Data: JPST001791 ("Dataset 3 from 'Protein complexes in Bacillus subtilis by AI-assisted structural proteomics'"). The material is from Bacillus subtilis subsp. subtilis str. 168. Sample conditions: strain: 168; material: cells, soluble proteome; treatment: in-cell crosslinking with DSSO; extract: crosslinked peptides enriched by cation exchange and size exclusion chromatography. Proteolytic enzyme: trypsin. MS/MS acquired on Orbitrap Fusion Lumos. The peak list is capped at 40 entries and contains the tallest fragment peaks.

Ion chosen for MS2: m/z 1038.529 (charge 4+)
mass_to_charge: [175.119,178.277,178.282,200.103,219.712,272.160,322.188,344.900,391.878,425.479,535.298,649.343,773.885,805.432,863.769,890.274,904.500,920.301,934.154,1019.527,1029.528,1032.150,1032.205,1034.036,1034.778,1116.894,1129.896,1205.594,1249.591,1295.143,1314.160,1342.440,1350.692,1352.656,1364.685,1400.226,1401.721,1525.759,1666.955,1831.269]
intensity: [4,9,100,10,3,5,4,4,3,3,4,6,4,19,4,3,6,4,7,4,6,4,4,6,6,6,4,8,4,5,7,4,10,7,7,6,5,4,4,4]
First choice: AQMTMIQAITDALRTELKNDENVLVFGEDVGVNGGVFR
Probability correct: 90%
Alternative assignments: -
Mods: none
Monoisotopic mass: 4150.0827 Da
Source protein: Pyruvate dehydrogenase E1 component subunit beta (pdhB, P21882)
Organism: Bacillus subtilis
Precursor neutral mass: 4150.087 Da
Residues whose order the peaks leave open: A1-Q2, M3-L24, G27-E28, G31-V32, G34-V36
Marked peaks: 175.119 [y1]; 322.188 [y2]; 535.298 [y5]; 649.343 [y6]; 805.432 [y8]; 904.500 [y9]; 1019.527 [y10]; 1205.594 [y12]; 1352.656 [y13]; 200.103 [b2]; 1350.692 [b24(2+)]; 1400.226 [b25(2+)]; 1295.143 [y24-18(2+)]